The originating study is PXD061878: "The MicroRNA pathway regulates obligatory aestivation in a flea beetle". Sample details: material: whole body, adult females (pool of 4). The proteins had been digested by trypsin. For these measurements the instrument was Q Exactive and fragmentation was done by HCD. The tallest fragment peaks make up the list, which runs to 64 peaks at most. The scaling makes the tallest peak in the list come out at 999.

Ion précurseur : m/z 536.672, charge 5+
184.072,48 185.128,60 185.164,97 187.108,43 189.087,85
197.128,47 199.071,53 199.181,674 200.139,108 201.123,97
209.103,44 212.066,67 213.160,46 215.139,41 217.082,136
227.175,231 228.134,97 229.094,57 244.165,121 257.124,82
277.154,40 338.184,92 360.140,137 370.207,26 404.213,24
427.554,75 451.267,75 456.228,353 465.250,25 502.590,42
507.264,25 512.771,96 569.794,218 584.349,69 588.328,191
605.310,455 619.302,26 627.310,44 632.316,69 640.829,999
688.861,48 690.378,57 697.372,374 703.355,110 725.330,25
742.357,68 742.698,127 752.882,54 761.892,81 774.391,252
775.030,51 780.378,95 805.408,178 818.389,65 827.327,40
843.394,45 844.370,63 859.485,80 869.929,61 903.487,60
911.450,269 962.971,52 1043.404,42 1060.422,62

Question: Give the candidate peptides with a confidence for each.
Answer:
#1 LLNNGDKWESEIAANIHADHLYR (confidence 99%)

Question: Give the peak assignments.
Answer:
185.128,internal IA
189.087,internal ES-CO
199.071,internal ES-H2O
199.181,a2
200.139,internal LN-CO
209.103,internal HA
217.082,internal ES
227.175,b2
228.134,internal LN
229.094,internal NN
257.124,internal AAN
277.154,internal LY
338.184,y2
370.207,internal IAAN
427.554,y11 3+
451.267,y3
456.228,y7 2+
465.250,y12 3+
512.771,y8 2+
569.794,y9 2+
588.328,y4
605.310,y10 2+
627.310,b6
632.316,y11-NH3 2+
640.829,y11 2+
688.861,y12-NH3 2+
697.372,y12 2+
703.355,y5
742.357,y19 3+
742.698,y19 3+ isotope
752.882,y13-H2O 2+
761.892,y13 2+
774.391,y6
780.378,y20 3+
805.408,y14 2+
818.389,y21 3+
869.929,y15 2+
911.450,y7
962.971,y16 2+

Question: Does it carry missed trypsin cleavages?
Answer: Yes: after K7 (1 in all).

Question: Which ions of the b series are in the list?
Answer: b2 and b6.

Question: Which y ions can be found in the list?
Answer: y2, y3, y4, y5, y6, y7, y8, y9, y10, y11, y12, y13, y14, y15, y16, y19, y20 and y21.